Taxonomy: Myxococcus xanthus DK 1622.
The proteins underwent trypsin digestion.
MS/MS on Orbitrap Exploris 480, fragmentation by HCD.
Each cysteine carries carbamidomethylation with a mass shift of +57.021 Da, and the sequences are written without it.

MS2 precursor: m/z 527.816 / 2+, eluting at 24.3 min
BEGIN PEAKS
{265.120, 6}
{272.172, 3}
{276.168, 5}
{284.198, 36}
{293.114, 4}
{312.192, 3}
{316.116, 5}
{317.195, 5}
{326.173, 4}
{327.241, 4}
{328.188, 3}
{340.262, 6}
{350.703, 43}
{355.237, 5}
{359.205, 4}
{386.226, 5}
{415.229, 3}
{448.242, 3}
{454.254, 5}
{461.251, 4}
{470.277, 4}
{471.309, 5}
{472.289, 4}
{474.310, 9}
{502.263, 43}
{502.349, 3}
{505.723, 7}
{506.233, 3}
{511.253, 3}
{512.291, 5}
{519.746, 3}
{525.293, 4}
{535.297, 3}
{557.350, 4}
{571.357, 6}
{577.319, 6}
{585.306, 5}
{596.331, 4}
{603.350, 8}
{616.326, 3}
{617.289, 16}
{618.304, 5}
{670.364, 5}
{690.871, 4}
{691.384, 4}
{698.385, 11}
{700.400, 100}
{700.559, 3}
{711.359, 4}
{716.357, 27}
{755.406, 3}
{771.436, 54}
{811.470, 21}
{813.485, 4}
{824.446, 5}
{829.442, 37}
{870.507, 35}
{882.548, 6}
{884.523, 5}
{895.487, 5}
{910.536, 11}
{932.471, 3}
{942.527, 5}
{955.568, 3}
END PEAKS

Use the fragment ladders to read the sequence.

The precursor sits at m/z 527.816 with charge 2+, so the neutral mass is 1053.617 Da.

The y ladder begins at 19.018 (water plus a proton) and is read from the C-terminus:
y2 272.172: +253.154 = tentatively P + R, order unknown
y3 359.205: +87.033 = S
y4 472.289: +113.084 = L/I
y5 571.357: +99.068 = V
y6 700.400: +129.043 = E
y7 813.485: +113.085 = L/I
y8 884.523: +71.038 = A
y9 955.568: +71.045 = A
Spacing between the final y ion and MH+: 99.06 = V

Partial sequence: VAALEVLS[gap 253.154]. L = Leu or Ile.

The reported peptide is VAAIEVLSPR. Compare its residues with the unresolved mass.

253.154: PR, 253.154 by calculation
The whole peptide comes to 1053.618 Da, against 1053.617 measured.

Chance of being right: 99%
Peak annotations: {"700.400": "y_6", "350.703": "y_6 2+", "571.357": "y_5", "355.237": "b_4", "884.523": "y_8", "327.241": "a_4", "472.289": "y_4", "359.205": "y_3", "813.485": "y_7", "955.568": "y_9", "272.172": "y_2"}